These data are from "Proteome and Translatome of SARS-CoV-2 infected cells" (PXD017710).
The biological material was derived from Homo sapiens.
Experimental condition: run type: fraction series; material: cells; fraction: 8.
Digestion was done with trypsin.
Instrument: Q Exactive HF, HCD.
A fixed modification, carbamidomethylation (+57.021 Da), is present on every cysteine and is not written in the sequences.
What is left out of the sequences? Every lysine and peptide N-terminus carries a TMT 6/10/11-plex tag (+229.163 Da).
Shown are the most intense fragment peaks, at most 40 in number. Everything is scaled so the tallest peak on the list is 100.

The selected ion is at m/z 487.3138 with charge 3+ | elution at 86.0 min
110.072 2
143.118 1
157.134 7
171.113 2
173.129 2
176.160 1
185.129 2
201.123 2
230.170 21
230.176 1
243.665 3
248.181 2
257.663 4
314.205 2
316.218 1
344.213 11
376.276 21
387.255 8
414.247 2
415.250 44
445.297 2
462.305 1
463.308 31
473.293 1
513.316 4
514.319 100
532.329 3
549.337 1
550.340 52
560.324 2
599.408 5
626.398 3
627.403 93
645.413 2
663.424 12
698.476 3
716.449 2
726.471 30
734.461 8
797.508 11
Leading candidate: NAVIVALSSK (near certain)
Mods: only the fixed ones | Chemical formula: C60[13C]8H120N14[15N]2O18 | Calculated monoisotopic mass: 1458.9176 Da | Precursor error: +1.4 ppm | Share of listed intensity explained: 94% | Bonds covered: 9 of 9 | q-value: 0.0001 | From protein: Ubiquitin-conjugating enzyme E2 K (UBE2K, P61086) | Position in protein: 177-186 | Order not shown by the fragments: none
Identified fragments:
376.276: y1 +K
463.308: y2 +S
550.340: y3 +S
663.424: y4 +L
734.461: y5 +A
344.213: b1 +N
415.250: b2 +A
514.319: b3 +V
627.403: b4 +I
726.471: b5 +V
797.508: b6 +A
445.297: y2-H2O
532.329: y3-H2O
645.413: y4-H2O
716.449: y5-H2O
316.218: a1
387.255: a2
599.408: a4
698.476: a5
143.118: internal-AV-CO
157.134: internal-AL-CO
171.113: internal-AV
173.129: internal-LS-CO
185.129: internal-AL
201.123: internal-LS
230.170: whole tag